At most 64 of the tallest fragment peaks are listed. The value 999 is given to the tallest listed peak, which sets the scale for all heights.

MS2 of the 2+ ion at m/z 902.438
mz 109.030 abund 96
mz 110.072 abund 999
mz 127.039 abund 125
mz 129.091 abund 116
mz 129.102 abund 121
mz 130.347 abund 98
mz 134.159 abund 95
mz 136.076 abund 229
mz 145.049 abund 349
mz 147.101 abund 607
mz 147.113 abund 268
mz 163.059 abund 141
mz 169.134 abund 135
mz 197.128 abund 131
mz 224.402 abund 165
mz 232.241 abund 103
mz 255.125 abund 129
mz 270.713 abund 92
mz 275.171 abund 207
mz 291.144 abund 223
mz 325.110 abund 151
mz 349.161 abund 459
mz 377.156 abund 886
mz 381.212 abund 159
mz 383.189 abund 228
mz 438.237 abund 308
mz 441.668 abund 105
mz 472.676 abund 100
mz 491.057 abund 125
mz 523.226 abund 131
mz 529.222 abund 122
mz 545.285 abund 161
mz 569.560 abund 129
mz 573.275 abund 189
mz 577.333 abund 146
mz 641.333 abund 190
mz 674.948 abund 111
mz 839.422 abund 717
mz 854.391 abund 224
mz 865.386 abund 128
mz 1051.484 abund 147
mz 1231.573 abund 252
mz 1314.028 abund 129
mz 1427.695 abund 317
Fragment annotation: Imm-H 110.07 | b3 377.16 | y8 839.42 | a3 349.16 | y13 1427.70 | y4 438.24 | y1 147.11 | y11 1231.57 | Imm-Y 136.08 | y3 275.17 | b5 573.28 | a5 545.29 | int PV-CO 169.13 | int PV 197.13 | y1-H2O 129.10
Likeliest peptide: (-17.03)-QQHPVYQTSNSIYGAK
Confidence: fairly confident
PTMs: cyclisation to pyroglutamate on the N-terminus; Molecular formula: C80H118N22O26; Share of listed intensity explained: 54%; From protein: Uncharacterized protein (CHLRE_12g485000v5, A8JHR6); Protein positions: 408-423

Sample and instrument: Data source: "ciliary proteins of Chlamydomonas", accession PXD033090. Sample organism: Chlamydomonas reinhardtii. Conditions of this sample: strain: 21gr (CC-1690, mt+); genotype: wild type; material: cilia. Digestion was done with trypsin. Instrument = Q Exactive HF; fragmentation = HCD.